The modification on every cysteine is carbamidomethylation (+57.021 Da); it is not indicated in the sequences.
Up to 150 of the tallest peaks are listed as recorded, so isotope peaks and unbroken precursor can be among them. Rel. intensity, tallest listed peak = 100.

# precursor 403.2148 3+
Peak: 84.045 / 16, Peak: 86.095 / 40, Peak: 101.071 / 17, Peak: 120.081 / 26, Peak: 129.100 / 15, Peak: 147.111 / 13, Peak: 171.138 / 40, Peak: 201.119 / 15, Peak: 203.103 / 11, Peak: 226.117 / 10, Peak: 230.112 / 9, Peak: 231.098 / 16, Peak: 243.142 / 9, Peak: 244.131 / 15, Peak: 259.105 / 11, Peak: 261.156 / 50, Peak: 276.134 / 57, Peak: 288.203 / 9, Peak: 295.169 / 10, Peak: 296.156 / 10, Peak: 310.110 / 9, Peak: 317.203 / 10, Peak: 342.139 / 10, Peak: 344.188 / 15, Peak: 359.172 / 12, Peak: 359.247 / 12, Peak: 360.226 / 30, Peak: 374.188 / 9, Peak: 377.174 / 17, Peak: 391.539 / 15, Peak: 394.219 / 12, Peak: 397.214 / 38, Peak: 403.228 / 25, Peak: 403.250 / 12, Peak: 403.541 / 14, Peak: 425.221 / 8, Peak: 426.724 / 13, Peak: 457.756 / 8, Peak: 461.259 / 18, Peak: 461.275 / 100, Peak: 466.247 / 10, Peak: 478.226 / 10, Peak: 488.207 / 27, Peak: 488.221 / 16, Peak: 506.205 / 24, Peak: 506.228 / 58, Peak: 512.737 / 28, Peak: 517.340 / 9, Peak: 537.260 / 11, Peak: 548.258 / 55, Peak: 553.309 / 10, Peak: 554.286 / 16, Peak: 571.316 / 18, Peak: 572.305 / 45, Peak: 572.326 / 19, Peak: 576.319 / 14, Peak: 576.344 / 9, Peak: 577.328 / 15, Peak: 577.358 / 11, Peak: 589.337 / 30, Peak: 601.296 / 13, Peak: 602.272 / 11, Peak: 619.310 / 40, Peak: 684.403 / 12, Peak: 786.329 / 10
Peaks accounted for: y1 (147.111), y2 (261.156), y3 (360.226), y4 (461.275), y5 (589.337), y5^2 (295.169), b2 (276.134), b4 (506.228), b5 (619.310), y2-17 (244.131), y5-18 (571.316), y5-17 (572.305), y6-18 (684.403), y8-18^2 (457.756), b2-17 (259.105), b3-18 (359.172), b4-18 (488.207), b5-18 (601.296), b5-17 (602.272), prec-18^3 (397.214), internal TE-28 (203.103), internal TE (231.098), immonium E-18 (84.045), immonium L/I (86.095), immonium Q (101.071), immonium F (120.081)
Candidate peptides:
1. FQTEIQTVNK, probability 99%
PTMs: none; Mass error: -1.6 ppm; Intensity explained: 55%; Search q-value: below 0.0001; Protein: Aspartate--tRNA ligase, cytoplasmic (DARS1, P14868); Species: Homo sapiens; Precursor neutral mass: 1206.623 Da

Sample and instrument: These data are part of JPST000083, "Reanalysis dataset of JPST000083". Sample species: Homo sapiens. The sample: strain: 414C2 induced pluripotent stem cell line; material: cells. Digested with trypsin. Instrument = TripleTOF 5600.